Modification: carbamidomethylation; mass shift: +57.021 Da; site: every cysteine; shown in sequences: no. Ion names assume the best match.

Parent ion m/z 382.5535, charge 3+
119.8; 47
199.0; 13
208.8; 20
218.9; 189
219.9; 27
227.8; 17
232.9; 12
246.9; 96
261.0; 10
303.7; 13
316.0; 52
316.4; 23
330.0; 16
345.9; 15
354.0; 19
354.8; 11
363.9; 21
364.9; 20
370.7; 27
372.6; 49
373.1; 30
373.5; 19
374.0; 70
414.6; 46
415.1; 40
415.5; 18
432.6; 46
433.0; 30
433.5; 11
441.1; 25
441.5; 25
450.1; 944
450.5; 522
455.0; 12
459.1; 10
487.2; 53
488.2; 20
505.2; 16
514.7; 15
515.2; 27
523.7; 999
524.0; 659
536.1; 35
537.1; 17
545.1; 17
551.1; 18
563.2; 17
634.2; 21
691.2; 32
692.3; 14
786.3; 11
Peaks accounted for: 374.0 is y3; 487.2 is y4; 634.2 is y5; 691.2 is y6; 414.6 is y7^2; 450.1 is y8^2; 523.7 is y9^2; 246.9 is b2; 218.9 is a2; 488.2 is y4 isotope; 692.3 is y6 isotope
Best hit: VFAHGFLLNK
Estimated confidence: near certain
Theoretical neutral mass: 1144.6393 Da | Error: -0.6 ppm | Bonds covered: 7 of 9 | Observed mass: 1144.639 Da | Residues whose order the peaks leave open: L8-K10

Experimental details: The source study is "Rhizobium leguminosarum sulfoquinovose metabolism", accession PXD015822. The biological source of the sample is Rhizobium cf. leguminosarum. Experimental condition: material: whole cell lysate; treatment: sulfoquinovose. Proteolysis: trypsin. Note that the data were acquired on LTQ Orbitrap Elite with CID fragmentation. Fragments were measured at unit resolution, so match them within 0.5 m/z.